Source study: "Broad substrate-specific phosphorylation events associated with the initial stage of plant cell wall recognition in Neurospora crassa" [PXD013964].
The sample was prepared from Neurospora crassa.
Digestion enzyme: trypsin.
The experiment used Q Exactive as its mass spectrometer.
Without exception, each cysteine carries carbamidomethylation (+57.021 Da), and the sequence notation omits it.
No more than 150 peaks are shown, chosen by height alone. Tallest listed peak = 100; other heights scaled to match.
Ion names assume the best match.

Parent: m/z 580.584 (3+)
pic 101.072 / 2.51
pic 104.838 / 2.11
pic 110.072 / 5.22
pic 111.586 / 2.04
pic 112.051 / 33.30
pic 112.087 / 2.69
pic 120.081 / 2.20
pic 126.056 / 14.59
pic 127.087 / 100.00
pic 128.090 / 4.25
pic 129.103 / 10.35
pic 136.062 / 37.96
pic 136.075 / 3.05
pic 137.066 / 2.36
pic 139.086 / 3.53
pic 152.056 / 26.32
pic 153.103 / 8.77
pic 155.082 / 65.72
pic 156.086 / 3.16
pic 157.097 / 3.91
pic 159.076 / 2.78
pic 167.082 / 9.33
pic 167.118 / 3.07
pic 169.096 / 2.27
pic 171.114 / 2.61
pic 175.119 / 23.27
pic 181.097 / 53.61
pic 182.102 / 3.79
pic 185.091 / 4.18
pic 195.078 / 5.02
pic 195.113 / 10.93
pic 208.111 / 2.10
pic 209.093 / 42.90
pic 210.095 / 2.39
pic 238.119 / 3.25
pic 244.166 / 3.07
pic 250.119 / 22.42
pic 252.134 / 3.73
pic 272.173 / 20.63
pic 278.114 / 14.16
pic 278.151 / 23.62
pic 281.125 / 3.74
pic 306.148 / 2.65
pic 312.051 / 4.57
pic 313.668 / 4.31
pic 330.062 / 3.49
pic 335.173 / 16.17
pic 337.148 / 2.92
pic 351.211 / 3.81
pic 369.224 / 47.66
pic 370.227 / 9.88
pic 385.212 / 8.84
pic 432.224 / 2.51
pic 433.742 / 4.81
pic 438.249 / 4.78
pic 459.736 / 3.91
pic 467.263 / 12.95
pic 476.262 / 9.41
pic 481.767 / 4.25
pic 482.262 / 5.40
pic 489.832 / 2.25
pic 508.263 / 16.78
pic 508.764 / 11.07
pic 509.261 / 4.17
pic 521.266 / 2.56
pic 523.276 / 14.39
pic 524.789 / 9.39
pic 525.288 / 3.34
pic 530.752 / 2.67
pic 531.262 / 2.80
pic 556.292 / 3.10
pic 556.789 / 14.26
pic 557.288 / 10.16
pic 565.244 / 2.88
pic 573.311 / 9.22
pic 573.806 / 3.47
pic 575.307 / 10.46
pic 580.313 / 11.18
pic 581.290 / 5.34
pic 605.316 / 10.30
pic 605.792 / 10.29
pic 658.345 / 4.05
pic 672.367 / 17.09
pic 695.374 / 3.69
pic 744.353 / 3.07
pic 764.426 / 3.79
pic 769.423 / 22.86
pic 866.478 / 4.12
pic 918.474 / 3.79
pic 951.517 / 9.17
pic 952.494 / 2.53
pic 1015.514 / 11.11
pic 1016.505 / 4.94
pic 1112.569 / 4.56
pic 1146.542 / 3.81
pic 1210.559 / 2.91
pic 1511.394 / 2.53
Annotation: 127.087 is a2 | 155.082 is b2 | 369.224 is y3 | 175.119 is y1 | 272.173 is y2 | 508.263 is y9-H3PO4(2+) | 335.173 is b4-H3PO4 | 556.789 is y10-H3PO4(2+) | 1015.514 is y9-H3PO4 | 508.764 is y9-H3PO4(2+) 13C | 575.307 is y5-H3PO4 | 605.316 is y11-H3PO4(2+) | 557.288 is y10-H3PO4(2+) 13C | 370.227 is y3 13C | 110.072 is immonium H | 438.249 is y4-H3PO4 | 1112.569 is y10-H3PO4 | 128.090 is a2 13C | 509.261 is y9-H3PO4(2+) 13C2 | 459.736 is y8-H3PO4(2+) | 1146.542 is y10-CH4SO | 918.474 is y8-H3PO4 | 252.134 is b3 | 156.086 is b2 13C | 744.353 is y13-H3PO4(2+) | 337.148 is y5(2+) | 1210.559 is y10 | 112.087 is immonium R-NH3 | 432.224 is b5-H3PO4
Proposed peptide: GPPT(ph)PPPPVM(ox)HS(ph)PPR
Estimated confidence: confident
Modifications: phosphorylation on T4, oxidation on M10 and phosphorylation on S12; Formula: C71H112N20O25P2S; Calculated monoisotopic mass: 1738.7303 Da; Matched intensity: 42%; Bonds covered: 7 of 14; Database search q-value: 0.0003; Protein match: Pre-mRNA-processing protein 45 (NCU03799, Q1K7H1); Protein's organism: Neurospora crassa; Neutral mass: 1738.730 Da